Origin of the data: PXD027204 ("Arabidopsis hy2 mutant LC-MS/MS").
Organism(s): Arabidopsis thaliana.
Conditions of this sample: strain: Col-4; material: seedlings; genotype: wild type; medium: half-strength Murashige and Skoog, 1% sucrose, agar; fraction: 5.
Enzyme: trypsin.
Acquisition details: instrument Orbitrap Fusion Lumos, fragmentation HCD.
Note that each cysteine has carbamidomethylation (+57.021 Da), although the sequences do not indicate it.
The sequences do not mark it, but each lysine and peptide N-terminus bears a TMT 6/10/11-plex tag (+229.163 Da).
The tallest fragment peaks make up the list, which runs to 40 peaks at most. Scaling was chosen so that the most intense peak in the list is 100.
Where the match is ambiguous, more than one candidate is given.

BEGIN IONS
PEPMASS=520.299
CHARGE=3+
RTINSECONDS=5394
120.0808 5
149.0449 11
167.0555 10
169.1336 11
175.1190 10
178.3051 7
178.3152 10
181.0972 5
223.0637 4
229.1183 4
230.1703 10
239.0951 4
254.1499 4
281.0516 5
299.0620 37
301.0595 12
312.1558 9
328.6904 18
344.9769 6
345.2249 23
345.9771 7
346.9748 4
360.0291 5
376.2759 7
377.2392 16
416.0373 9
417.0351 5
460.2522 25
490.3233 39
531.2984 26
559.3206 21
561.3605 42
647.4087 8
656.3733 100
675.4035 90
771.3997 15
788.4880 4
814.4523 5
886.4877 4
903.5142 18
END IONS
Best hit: FLANIDPVDVAR
Assignment confidence: almost certain, 99%
Modifications: only the fixed ones; Bonds covered: 10 of 11; Order not shown by the fragments: V10-A11
Peak identities: imm(F) = 120.0808, y1 = 175.1190, internal ID = 229.1183, whole tag = 230.1703, internal DPV = 312.1558, y6++ = 328.6904, y3 = 345.2249, b1 = 377.2392, y4 = 460.2522, b2 = 490.3233, y5 = 559.3206, b3 = 561.3605, a4 = 647.4087, y6 = 656.3733, b4 = 675.4035, y7 = 771.3997, b5 = 788.4880, b6-NH3 = 886.4877, b6 = 903.5142